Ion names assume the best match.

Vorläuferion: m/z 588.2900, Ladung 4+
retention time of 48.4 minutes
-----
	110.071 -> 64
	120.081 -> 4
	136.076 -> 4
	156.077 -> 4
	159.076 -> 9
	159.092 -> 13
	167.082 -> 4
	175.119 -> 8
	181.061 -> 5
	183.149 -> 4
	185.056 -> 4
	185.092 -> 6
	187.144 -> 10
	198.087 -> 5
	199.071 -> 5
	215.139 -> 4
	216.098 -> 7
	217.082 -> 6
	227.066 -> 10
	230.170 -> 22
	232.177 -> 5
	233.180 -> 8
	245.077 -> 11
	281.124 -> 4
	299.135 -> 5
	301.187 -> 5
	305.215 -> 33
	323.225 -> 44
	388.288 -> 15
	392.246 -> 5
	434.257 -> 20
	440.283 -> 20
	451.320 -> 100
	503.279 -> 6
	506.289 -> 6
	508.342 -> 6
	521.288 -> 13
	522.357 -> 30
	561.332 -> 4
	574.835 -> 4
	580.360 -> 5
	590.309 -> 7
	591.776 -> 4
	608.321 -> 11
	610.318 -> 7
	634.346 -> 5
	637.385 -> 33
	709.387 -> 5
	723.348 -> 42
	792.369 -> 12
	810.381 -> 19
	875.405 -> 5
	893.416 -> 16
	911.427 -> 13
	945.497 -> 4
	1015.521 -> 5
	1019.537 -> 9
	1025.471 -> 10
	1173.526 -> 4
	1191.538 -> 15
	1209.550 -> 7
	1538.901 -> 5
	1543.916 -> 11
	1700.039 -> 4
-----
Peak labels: 187.14 internal-TI-CO | 198.09 internal-TN-H2O | 215.14 internal-TI | 216.10 internal-TN | 217.08 internal-ED-CO | 227.07 internal-ED-H2O | 245.08 internal-ED | 305.22 tag ion | 434.26 b1+ | 451.32 y1+ | 503.28 b2-H2O+ | 521.29 b2+ | 522.36 y2+ | 590.31 b3-H2O+ | 608.32 b3+ | 637.39 y3+ | 723.35 b4+ | 792.37 b5-H2O+ | 810.38 b5+ | 893.42 b6-H2O+ | 911.43 b6+ | 1025.47 b7+ | 1209.55 b9-H2O+
ID: [+304.2071]-ESSDSTNTTIEDEDAK[+304.2071] (near certain, 99%)
Theoretical neutral mass: 2349.1317 Da
Precursor error: -0.3 ppm
Intensity explained: 53%
Bond coverage: 10 of 15
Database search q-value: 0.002
Species: Rattus norvegicus
Order not shown by the fragments: T8-E13

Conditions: The specimen is from Rattus norvegicus. Sample details: material: hippocampus; time: young adult (8 weeks old at start); tmt mix: ethanol gavage and water gavage rats; fraction: 1. Digestion: trypsin. MS used: Q Exactive HF.